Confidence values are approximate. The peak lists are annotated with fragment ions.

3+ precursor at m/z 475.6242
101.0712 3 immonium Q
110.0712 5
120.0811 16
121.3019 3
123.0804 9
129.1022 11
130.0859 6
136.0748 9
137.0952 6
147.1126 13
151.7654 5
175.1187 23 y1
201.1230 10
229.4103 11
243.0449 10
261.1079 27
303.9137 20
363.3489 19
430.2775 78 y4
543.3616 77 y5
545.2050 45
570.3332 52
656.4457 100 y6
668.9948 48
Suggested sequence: TQLNLAQLLAIAR [90%]
Modified residues: none
Elemental formula: C63H113N19O18
Precursor mass error: -0.2 ppm
Bond coverage: 4 of 12
Protein match: DNA polymerase phi subunit (PPAR00522_LOCUS9923, A0A7S0UW32)
Position in protein: 543-555
Measured neutral mass: 1423.851 Da
Order not shown by the fragments: T1-Q7, A10-A12

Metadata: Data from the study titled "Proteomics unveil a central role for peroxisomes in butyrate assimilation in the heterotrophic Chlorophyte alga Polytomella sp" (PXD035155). The sample was prepared from Polytomella sp. SAG 198.80. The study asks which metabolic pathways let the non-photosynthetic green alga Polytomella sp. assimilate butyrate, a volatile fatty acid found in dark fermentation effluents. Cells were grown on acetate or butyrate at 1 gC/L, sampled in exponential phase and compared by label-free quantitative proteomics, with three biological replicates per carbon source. The sample: strain: SAG 198.80; material: cells; medium: HAP medium with acetate (1 gC/L); time: exponential growth phase. Protein cleavage by trypsin. Recorded on Q Exactive HF.